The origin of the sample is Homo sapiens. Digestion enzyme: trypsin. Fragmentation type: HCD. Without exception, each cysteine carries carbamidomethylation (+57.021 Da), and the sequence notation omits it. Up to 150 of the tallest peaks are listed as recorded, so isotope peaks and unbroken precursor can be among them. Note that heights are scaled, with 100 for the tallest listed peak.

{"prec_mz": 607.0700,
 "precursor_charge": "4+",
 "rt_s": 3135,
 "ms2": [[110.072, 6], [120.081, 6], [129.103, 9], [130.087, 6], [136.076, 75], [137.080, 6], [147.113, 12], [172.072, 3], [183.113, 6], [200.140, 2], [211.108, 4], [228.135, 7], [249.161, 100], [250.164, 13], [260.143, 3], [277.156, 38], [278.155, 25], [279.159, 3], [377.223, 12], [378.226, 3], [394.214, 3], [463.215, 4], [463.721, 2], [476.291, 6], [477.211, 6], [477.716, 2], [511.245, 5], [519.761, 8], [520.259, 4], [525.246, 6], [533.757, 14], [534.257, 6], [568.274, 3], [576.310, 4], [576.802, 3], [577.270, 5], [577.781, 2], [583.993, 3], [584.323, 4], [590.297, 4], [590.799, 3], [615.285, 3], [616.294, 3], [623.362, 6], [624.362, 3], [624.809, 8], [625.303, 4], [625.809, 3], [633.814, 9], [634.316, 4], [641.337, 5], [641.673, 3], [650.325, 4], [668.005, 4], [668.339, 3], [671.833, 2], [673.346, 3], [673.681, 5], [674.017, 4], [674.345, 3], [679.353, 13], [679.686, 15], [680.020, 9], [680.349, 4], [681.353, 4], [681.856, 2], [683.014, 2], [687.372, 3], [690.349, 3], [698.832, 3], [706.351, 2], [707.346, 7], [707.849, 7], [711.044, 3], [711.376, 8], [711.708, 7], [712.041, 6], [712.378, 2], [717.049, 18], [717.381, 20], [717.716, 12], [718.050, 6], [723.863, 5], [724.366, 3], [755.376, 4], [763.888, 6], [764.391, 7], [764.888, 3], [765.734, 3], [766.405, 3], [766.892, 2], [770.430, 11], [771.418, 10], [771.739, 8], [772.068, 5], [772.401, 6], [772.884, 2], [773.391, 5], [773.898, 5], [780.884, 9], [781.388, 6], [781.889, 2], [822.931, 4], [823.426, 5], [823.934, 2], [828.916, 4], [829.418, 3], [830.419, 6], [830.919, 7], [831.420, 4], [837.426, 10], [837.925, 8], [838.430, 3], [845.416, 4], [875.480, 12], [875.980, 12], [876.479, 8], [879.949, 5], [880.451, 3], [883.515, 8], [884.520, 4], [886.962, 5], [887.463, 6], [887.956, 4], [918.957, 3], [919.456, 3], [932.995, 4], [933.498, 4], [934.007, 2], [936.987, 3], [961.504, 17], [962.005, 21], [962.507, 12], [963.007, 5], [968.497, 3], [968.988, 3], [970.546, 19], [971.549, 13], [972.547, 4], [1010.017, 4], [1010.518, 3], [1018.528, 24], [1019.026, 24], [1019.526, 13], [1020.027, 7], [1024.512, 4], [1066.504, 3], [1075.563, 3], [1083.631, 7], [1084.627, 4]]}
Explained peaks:
ion	m/z
y1	147.113
y2	278.155
y3	377.223
y4	476.291
y5	623.362
y6	770.430
y7	883.515
y8	970.546
y9	1083.631
y16^2	875.480
y16^3	583.993
y17^2	932.995
y18^2	961.504
y18^3	641.337
y19^2	1018.528
y19^3	679.353
y20^3	717.049
b2	277.156
b13^2	671.833
y1-H2O	129.103
y1-NH3	130.087
y2-H2O	260.143
y19-NH3^2	1010.017
a2	249.161
int(NG)	172.072
int(LN-CO)	200.140
int(LN)	228.135
int(FFV)	394.214
immonium H	110.072
immonium F	120.081
immonium Y	136.076
immonium Y 13C	137.080
a2 13C	250.164
y2 13C	279.159
y3 13C	378.226
y16^3 13C	584.323
y5 13C	624.362
y18^3 13C	641.673
y19^3 13C	679.686
y19^3 13C2	680.020
y19^3 13C3	680.349
y20^3 13C	717.381
y20^3 13C2	717.716
y20^3 13C3	718.050
y16^2 13C	875.980
y16^2 13C2	876.479
y7 13C	884.520
y17^2 13C	933.498
y17^2 13C2	934.007
y18^2 13C	962.005
y18^2 13C2	962.507
y18^2 13C3	963.007
y8 13C	971.549
y8 13C2	972.547
y19-NH3^2 13C	1010.518
y19^2 13C	1019.026
y19^2 13C2	1019.526
y19^2 13C3	1020.027
y9 13C	1084.627
Peptide matches: {"IYLNGDGTGRGTHLSLFFVVMK": "good"}
Modified residues: none
Formula: C111H173N29O30S
Precursor error: -4.7 ppm
Matched intensity: 63%
Bond coverage: 14 of 21
Protein match: TNF receptor-associated factor 2 (TRAF2, Q12933)
Position in protein: 394-415
Protein's organism: Homo sapiens
Neutral mass: 2424.251 Da
Stretches of unproven order: I1-Y2, G7-H13